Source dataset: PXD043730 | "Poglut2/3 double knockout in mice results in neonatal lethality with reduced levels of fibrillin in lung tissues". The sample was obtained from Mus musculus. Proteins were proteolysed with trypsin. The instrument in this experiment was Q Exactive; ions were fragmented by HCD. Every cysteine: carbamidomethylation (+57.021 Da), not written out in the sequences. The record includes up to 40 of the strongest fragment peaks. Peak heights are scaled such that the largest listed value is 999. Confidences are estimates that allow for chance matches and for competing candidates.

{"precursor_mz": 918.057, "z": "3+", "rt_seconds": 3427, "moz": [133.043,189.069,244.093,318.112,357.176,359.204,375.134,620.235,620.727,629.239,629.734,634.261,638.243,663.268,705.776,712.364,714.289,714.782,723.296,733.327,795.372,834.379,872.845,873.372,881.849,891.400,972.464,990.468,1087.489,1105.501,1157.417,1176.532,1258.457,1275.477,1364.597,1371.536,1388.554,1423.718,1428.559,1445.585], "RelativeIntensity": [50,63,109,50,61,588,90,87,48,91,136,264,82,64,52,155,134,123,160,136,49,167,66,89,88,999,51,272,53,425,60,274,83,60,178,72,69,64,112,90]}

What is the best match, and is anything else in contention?
QDLCGSHTCDTLGMADVGTVCDPSR, very high, 99%

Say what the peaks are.
359.20 = y3, 634.26 = y5, 733.33 = y6, 834.38 = y7, 891.40 = y8, 990.47 = y9, 1105.50 = y10, 1176.53 = y11, 1364.60 = y13, 244.09 = b2, 357.18 = b3, 1275.48 = b11, 638.24 = b11++, 1388.55 = b12, 1445.59 = b13, 723.30 = b13++, 881.85 = b16++, 972.46 = y9-H2O, 1087.49 = y10-H2O, 1258.46 = b11-NH3, 629.24 = b11-H2O++, 629.73 = b11-NH3++, 1371.54 = b12-NH3, 1428.56 = b13-NH3, 714.29 = b13-H2O++, 714.78 = b13-NH3++, 872.85 = b16-H2O++, 189.07 = internal GM, 318.11 = internal MAD, 375.13 = internal VCD, 133.04 = imm. C(cam)

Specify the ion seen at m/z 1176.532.
It is y11 at m/z 1176.532: the last 11 residues (ADVGTVCDPSR), charge 1+.

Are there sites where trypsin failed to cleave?
None present.

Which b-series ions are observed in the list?
b2, b3, b11, b12, b13 and b16.